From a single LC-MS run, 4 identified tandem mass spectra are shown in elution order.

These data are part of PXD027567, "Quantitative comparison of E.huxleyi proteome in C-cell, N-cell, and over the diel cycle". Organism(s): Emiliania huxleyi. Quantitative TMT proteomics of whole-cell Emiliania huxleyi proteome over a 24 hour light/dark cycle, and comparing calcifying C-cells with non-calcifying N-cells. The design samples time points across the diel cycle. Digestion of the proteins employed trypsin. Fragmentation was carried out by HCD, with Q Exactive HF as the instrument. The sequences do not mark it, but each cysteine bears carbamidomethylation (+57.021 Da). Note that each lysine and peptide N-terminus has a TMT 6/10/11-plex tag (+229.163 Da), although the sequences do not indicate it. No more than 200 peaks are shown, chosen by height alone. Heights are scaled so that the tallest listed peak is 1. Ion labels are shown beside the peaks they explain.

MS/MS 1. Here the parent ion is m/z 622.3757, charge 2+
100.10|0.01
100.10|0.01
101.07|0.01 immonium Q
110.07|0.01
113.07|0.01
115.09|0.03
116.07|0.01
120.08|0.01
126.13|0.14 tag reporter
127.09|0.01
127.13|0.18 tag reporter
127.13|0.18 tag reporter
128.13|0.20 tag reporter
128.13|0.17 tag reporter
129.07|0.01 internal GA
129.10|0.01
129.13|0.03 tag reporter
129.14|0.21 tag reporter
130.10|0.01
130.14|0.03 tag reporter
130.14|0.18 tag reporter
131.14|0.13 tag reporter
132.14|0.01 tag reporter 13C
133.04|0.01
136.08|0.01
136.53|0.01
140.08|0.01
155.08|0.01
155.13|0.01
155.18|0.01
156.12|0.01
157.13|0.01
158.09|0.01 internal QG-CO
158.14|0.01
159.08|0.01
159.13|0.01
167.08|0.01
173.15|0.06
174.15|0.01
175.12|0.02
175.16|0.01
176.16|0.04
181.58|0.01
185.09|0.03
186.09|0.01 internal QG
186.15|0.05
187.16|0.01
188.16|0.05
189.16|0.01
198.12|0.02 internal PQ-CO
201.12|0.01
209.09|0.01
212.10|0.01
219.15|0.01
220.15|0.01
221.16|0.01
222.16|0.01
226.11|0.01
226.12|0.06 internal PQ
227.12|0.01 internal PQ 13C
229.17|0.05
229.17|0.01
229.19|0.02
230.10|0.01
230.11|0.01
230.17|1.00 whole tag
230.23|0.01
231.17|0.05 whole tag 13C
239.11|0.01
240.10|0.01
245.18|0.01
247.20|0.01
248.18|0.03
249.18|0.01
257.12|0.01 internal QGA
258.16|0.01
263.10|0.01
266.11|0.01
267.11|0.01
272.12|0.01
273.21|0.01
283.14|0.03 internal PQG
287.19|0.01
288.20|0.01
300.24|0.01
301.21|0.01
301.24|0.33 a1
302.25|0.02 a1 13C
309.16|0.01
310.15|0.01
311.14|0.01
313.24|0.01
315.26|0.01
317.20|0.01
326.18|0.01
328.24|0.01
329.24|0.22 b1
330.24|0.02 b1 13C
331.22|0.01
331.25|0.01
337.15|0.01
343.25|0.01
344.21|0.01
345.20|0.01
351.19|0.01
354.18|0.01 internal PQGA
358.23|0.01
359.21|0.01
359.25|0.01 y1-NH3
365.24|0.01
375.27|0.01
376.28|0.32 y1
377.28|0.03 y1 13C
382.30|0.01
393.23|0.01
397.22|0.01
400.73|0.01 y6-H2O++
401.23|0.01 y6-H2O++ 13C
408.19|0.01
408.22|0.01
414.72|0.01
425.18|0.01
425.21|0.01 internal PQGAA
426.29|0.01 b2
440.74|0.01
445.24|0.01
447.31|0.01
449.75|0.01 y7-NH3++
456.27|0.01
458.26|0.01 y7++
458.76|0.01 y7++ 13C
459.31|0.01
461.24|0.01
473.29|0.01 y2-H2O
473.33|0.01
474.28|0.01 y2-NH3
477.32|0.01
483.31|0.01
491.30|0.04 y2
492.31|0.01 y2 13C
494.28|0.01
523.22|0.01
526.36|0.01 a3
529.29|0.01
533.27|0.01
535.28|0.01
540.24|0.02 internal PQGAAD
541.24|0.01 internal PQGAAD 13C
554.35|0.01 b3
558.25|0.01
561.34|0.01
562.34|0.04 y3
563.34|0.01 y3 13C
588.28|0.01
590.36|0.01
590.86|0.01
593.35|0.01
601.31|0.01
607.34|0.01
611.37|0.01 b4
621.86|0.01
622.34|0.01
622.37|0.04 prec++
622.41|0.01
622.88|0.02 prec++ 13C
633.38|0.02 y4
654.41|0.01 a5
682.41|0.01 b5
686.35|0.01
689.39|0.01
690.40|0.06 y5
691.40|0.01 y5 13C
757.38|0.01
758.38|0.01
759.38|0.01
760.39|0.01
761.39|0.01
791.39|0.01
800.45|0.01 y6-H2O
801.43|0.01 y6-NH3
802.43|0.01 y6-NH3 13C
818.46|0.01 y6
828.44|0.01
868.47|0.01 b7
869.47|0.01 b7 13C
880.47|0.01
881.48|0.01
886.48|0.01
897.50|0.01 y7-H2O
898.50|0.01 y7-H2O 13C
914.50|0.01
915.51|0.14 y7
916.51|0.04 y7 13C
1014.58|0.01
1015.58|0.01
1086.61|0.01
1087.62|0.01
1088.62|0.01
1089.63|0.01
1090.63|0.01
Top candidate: VPQGAADK
Match confidence: 0.99
Elemental formula: C49[13C]8H96N12[15N]2O16
Monoisotopic mass: 1242.7338 Da
Cleavages seen: 7 of 7
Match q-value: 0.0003
Neutral mass: 1242.737 Da
Residues the ladder does not order: none

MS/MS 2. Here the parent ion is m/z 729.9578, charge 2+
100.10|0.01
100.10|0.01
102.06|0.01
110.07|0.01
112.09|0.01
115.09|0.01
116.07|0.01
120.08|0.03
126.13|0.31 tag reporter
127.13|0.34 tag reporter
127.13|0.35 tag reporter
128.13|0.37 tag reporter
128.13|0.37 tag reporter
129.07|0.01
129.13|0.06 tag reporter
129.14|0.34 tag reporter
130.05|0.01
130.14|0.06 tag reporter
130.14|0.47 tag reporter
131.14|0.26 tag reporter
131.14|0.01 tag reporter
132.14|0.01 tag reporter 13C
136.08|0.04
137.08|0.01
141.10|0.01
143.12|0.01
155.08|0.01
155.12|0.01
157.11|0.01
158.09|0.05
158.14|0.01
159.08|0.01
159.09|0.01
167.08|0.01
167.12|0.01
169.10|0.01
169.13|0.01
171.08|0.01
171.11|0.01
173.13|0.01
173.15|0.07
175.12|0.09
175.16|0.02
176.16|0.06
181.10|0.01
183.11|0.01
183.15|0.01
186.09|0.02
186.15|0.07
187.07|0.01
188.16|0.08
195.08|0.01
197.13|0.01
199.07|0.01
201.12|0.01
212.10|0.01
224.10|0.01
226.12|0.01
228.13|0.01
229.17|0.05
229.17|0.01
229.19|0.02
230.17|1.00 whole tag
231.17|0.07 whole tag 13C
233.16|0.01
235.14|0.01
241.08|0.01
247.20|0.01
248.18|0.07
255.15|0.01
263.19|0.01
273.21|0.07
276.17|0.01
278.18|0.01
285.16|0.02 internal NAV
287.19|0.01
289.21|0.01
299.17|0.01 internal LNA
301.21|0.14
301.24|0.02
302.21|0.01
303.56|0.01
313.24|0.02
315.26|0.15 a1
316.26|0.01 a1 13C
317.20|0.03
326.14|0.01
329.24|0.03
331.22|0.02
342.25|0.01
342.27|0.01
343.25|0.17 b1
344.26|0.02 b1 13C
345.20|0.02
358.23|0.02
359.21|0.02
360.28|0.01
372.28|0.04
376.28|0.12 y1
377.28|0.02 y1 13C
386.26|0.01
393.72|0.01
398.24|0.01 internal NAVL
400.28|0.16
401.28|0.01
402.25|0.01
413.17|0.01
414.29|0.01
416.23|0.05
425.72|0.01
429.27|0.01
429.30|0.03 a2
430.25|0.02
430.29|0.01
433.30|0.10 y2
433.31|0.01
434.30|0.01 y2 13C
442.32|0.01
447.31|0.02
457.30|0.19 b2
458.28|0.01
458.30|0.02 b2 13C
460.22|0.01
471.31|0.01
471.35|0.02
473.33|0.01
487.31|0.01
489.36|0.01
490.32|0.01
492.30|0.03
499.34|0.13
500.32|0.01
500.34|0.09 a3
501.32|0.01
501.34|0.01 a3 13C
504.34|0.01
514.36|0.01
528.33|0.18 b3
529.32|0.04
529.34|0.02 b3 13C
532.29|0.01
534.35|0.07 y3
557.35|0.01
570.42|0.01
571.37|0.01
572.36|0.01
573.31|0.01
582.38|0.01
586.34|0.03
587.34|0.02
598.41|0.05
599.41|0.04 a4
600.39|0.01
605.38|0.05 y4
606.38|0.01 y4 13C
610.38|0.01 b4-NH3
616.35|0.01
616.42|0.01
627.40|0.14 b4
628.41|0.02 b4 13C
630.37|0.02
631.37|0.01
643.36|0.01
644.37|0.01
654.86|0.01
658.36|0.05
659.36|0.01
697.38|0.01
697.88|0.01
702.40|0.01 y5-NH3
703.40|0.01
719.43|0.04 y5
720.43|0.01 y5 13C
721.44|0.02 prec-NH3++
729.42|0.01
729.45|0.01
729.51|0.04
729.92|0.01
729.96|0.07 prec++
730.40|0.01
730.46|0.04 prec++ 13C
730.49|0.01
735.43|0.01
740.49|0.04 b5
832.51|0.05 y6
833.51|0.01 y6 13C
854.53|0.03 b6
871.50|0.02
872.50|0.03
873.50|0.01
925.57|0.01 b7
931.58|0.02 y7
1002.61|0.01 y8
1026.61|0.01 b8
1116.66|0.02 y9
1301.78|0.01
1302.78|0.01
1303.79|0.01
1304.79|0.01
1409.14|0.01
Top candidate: INAVLNATGK
Match confidence: 0.99
Elemental formula: C59[13C]8H117N15[15N]2O18
Monoisotopic mass: 1457.8972 Da
Cleavages seen: 9 of 9
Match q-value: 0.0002
Neutral mass: 1457.901 Da
Residues the ladder does not order: none

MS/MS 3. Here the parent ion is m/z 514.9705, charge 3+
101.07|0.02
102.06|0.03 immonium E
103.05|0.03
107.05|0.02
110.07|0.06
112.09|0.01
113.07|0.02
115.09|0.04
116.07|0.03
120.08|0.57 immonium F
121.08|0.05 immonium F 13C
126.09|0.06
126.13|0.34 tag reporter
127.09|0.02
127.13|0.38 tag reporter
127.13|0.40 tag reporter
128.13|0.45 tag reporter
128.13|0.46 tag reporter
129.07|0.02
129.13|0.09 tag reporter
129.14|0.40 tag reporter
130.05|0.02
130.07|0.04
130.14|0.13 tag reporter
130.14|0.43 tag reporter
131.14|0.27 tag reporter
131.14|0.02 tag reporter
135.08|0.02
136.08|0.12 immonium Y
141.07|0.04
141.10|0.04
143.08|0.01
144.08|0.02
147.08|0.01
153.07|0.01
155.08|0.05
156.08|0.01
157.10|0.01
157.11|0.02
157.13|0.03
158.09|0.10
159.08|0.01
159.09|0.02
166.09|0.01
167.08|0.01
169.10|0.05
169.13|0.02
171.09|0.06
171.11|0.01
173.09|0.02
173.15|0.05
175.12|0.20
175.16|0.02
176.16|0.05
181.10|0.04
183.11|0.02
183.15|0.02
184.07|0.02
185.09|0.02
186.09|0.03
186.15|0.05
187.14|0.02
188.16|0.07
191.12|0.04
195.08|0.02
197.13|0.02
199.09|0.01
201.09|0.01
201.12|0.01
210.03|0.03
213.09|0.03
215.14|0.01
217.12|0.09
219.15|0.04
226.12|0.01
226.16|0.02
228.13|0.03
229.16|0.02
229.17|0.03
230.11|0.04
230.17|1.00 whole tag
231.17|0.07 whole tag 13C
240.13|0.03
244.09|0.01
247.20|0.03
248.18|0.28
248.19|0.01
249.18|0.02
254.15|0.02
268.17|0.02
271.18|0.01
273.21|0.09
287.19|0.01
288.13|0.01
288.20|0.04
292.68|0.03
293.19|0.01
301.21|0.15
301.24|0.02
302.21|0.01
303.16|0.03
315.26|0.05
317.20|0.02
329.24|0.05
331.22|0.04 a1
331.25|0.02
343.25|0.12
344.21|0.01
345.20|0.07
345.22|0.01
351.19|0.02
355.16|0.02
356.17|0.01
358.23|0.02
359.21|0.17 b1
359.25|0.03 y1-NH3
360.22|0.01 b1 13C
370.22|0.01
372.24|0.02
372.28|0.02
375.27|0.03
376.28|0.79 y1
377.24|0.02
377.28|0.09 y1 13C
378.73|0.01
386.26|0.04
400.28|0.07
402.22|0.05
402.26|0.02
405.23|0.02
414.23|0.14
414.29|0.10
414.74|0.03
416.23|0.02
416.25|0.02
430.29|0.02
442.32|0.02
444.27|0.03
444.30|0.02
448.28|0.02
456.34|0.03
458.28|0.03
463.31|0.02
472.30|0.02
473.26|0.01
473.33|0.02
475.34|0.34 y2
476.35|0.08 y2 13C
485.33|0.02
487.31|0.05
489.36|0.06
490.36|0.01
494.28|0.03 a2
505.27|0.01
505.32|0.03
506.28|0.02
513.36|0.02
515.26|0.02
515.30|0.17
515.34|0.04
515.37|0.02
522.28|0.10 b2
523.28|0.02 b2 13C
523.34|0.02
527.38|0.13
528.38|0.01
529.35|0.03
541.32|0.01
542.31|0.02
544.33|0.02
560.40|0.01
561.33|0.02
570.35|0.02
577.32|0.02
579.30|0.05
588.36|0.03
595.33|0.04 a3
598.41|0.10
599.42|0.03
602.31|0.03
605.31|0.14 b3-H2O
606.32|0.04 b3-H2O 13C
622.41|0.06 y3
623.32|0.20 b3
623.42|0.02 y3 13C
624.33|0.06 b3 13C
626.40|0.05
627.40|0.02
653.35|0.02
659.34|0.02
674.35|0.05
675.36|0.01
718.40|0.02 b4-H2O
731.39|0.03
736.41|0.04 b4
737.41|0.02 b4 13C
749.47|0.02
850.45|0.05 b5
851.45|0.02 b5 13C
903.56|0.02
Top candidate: EYTINAFVK
Match confidence: 0.99
Elemental formula: C67[13C]8H117N13[15N]2O19
Monoisotopic mass: 1541.8859 Da
Cleavages seen: 8 of 8
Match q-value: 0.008
Neutral mass: 1541.890 Da
Residues the ladder does not order: none

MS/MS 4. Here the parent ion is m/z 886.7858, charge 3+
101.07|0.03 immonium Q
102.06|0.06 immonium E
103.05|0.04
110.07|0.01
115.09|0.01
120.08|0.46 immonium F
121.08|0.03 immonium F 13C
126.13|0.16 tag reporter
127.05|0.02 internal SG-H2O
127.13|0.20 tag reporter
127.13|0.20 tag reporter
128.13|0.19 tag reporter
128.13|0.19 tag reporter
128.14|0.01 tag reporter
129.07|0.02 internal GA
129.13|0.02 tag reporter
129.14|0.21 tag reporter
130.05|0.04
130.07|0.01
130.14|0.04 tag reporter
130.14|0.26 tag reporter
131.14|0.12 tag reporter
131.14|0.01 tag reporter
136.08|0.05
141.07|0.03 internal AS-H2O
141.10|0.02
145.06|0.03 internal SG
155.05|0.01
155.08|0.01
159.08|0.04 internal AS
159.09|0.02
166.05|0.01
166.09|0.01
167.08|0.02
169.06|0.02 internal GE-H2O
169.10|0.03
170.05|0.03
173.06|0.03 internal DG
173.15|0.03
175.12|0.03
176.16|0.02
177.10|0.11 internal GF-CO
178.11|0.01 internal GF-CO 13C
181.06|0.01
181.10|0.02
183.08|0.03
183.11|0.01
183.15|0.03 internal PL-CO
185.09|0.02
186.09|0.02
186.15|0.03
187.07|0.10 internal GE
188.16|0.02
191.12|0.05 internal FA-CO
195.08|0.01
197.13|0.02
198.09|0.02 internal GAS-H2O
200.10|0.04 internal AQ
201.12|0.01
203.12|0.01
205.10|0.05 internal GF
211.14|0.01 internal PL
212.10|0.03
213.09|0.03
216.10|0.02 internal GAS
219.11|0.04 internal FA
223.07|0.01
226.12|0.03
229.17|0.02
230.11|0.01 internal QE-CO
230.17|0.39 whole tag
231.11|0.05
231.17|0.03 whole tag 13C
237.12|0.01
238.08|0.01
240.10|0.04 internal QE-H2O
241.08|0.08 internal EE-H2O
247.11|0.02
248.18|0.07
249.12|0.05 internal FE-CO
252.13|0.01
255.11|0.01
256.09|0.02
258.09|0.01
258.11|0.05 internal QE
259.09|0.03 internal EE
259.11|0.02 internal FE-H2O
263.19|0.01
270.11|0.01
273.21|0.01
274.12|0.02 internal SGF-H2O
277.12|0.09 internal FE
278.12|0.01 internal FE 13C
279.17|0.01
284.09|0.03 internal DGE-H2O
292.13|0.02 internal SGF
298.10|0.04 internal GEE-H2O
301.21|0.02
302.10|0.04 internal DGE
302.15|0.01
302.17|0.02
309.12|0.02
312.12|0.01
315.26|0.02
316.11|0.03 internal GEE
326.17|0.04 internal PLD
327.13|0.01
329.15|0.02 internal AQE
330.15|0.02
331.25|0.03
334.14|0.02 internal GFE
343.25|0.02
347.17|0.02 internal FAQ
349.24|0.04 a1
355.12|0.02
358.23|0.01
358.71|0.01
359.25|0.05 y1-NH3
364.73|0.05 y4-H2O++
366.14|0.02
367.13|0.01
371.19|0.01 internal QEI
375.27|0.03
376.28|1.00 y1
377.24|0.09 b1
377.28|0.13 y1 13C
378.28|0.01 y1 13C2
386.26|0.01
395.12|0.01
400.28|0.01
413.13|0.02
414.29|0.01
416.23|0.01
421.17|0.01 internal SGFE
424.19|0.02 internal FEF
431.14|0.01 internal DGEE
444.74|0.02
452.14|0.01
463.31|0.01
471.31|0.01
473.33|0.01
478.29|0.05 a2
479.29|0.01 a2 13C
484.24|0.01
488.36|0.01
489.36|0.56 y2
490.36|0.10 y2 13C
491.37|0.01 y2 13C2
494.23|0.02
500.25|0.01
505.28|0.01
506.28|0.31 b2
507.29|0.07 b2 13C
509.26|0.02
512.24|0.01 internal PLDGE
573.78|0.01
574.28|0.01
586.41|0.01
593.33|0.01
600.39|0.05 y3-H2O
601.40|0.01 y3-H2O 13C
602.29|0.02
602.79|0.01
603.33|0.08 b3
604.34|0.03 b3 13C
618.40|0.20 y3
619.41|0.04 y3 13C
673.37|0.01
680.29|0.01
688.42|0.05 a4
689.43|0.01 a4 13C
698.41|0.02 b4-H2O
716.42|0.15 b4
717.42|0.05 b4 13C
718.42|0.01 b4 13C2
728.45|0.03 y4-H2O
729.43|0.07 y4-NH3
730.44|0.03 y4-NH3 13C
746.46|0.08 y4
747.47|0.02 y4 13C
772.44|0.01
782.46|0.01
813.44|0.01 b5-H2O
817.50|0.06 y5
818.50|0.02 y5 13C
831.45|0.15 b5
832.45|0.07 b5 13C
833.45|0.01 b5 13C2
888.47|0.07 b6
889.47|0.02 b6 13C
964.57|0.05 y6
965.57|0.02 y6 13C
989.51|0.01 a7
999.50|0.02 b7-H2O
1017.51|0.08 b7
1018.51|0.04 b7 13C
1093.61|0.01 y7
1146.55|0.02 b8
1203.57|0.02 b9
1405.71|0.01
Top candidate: FEPLDGEEGASGFEFAQEIK
Match confidence: 0.99
Elemental formula: C115[13C]8H182N24[15N]2O39
Monoisotopic mass: 2657.3267 Da
Cleavages seen: 16 of 19
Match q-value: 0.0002
Neutral mass: 2657.336 Da
Residues the ladder does not order: A10-F13